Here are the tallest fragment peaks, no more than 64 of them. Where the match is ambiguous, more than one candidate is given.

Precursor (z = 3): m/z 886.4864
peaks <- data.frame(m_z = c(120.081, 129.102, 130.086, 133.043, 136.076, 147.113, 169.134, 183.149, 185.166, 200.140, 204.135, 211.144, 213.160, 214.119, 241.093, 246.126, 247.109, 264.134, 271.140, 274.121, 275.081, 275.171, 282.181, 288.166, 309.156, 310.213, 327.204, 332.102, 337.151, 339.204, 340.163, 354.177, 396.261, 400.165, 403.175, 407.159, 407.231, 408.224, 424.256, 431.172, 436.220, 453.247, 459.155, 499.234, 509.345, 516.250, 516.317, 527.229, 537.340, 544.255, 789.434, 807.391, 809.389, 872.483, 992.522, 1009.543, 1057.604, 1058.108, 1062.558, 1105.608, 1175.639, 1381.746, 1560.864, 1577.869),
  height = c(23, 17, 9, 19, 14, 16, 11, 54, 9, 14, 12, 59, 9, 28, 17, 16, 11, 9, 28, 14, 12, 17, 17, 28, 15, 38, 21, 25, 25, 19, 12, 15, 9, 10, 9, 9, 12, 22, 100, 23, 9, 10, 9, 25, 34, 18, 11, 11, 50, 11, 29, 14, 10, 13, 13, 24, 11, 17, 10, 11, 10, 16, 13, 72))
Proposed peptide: VGNC(+57.02)LPIVNIPVGTTIHNIELQAGK (prob. 0.90)
Mass error: +0.1 ppm
Intensity explained: 50%
Backbone bonds with an ion: 11 of 24
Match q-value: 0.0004
Observed mass: 2656.437 Da
Order not shown by the fragments: V1-N3, P6-I10, P11-V12, G13-I16, N18-E20, L21-Q22
Peak identities: a2 129.102, y1-NH3 130.086, imm. C(cam) 133.043, y1 147.113, y2 204.135, b3 271.140, y3 275.171, PIV internal 310.213, IVN internal 327.204, GNC(+57.02) internal 332.102, a4 403.175, PIVN internal 424.256, b4 431.172, TTIH internal 453.247, y5 516.317, b5-NH3 527.229, PIVNI internal 537.340, b5 544.255, y15++ 789.434, y8 872.483, y9-NH3 992.522, y9 1009.543, y20++ 1057.604, y20++ isotope 1058.108, y10-NH3 1105.608, y13 1381.746, y15 1577.869

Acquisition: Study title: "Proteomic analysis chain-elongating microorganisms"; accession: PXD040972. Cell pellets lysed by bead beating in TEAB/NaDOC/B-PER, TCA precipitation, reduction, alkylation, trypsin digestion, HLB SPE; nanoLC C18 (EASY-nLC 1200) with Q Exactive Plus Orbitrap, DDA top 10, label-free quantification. Sample details: organism: Clostridium kluyveri-dominated enrichment culture; material: cell pellet; medium: mineral medium. Enzymatic digestion was performed using trypsin. Fragmentation by HCD.